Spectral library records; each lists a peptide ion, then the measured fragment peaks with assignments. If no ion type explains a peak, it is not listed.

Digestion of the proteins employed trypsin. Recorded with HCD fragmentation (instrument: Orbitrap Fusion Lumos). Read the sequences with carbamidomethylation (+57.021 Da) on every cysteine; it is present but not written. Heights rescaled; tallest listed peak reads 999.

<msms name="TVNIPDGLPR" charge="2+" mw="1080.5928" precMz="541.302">
<mz_array>173.128 175.119 183.112 201.123 255.145 315.166 442.277 654.356 767.441 881.482</mz_array>
<intensity_array>514 246 58 203 64 450 223 999 67 466</intensity_array>
<label>"a2" "y1" "b2-H2O" "b2" "y2-NH3" "b3" "y4" "y6" "y7" "y8"</label>
</msms>
Estimated probability: 99%